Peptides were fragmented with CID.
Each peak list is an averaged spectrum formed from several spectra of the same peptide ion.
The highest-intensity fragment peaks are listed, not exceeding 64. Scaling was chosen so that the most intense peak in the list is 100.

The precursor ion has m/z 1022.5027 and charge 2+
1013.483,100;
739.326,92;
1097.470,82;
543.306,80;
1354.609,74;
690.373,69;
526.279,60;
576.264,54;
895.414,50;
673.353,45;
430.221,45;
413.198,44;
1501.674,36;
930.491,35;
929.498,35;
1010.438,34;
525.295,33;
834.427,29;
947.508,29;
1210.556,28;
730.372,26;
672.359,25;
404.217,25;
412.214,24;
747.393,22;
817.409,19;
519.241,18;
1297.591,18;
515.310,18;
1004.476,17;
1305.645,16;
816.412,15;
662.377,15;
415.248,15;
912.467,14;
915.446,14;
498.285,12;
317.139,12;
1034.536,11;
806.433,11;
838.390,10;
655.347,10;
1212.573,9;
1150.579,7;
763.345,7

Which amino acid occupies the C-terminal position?
That is arginine (R).

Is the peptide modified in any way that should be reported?
None to report.

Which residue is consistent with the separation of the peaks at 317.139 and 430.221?
The gap equals 113.082 and corresponds to leucine or isoleucine (L/I), which has a residue mass of 113.084.

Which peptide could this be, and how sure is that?
QSTLLFGSLSDGVYGDATGR
Est. probability: 99%
Lower-ranked matches: none

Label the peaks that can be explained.
precursor-H2O²⁺ (1013.483), y(7) (739.326), y(11) (1097.470), b(5) (543.306), y(14) (1354.609), b(6) (690.373), b(5)-NH3 (526.279), y(6) (576.264), y(9) (895.414), b(6)-NH3 (673.353), b(4) (430.221), b(4)-NH3 (413.198), y(15) (1501.674), b(9)-NH3 (930.491), b(9)-H2O (929.498), y(10) (1010.438), b(5)-H2O (525.295), b(8) (834.427), b(9) (947.508), y(12) (1210.556), b(7)-NH3 (730.372), b(6)-H2O (672.359), y(4) (404.217), b(4)-H2O (412.214), b(7) (747.393), b(8)-NH3 (817.409), y(5) (519.241), y(13) (1297.591), a(5) (515.310), b(13) (1305.645), b(8)-H2O (816.412), a(6) (662.377), int. STLL (415.248), b(3) (317.139), b(10) (1034.536), a(8) (806.433), y(8) (838.390)

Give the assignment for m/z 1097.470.
At m/z 1097.470: y(11), corresponding to the last 11 residues (SDGVYGDATGR), charge 1+.

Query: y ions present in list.
y4, y5, y6, y7, y8, y9, y10, y11, y12, y13, y14 and y15.

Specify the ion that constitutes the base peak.
Assignment for m/z 1013.483: precursor-H2O²⁺, i.e. the whole peptide after loss of water.